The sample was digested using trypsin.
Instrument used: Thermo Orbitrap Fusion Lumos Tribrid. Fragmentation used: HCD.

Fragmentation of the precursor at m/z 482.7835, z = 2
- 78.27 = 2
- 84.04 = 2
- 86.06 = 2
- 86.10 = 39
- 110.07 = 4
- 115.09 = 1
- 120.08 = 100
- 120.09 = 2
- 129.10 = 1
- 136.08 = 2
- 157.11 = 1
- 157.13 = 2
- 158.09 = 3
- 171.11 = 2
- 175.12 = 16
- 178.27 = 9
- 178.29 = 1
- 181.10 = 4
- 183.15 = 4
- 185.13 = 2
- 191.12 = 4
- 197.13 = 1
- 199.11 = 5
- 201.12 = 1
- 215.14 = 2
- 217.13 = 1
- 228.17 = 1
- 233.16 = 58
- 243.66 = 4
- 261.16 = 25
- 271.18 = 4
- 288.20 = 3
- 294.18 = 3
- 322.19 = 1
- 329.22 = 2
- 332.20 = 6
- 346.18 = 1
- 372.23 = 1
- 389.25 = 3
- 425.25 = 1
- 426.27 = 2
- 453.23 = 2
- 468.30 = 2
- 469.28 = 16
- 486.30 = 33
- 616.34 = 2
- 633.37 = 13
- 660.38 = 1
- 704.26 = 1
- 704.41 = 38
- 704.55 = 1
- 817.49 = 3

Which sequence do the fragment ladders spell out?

For precursor m/z 482.7835 and charge 2+: neutral mass 963.552 Da.

y series, C-terminal residue first, counted from water plus a proton (19.018):
y1 175.12: +156.10 = R
y2 288.20: +113.08 = L/I
y3 389.25: +101.05 = T
y4 486.30: +97.05 = P
y5 633.37: +147.07 = F
y6 704.41: +71.04 = A
y7 817.49: +113.08 = L/I
Remainder from the last y ion to MH+: 147.07 = F

b ladder from the N-terminus, baseline proton = 1.007:
b2 261.16: +260.15 = a gap that may be F + L/I (this step gives no order)
b3 332.20: +71.04 = A

Calculated mass 963.554 Da; matched peptide FLAFPTLR. Caveat: nothing in these steps tells L from I.

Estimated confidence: 99%
Explained peaks:
* 175.12 = y1 +R
* 288.20 = y2 +L
* 389.25 = y3 +T
* 486.30 = y4 +P
* 243.66 = y4++
* 633.37 = y5 +F
* 704.41 = y6 +A
* 817.49 = y7 +L
* 261.16 = b2 +FL
* 332.20 = b3 +A
* 157.11 = y1-H2O
* 158.09 = y1-NH3
* 271.18 = y2-NH3
* 372.23 = y3-NH3
* 468.30 = y4-H2O
* 469.28 = y4-NH3
* 616.34 = y5-NH3
* 233.16 = a2
* 157.13 = LA-CO internal
* 171.11 = PT-CO internal
* 181.10 = PT-H2O internal
* 185.13 = LA internal
* 197.13 = TL-H2O internal
* 199.11 = PT internal
* 215.14 = TL internal
* 346.18 = FPT internal
* 86.10 = immonium L/I
* 120.08 = immonium F